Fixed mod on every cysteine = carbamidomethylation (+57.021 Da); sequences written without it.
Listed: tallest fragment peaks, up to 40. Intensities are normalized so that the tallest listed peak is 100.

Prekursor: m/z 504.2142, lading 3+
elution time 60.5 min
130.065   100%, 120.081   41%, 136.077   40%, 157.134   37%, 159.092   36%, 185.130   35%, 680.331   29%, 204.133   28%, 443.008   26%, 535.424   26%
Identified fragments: 204.133 y2; 680.331 y6; 120.081 immonium F; 159.092 immonium W
Plausible peptides:
1) HM[Oxidation]GTDWSFDVDGK - 60%
Precursor neutral mass: 1509.621 Da

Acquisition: Organism: Microbacterium sp. Experimental condition: strain: Viu2A. Cleaved with trypsin. MS used: Q Exactive HF.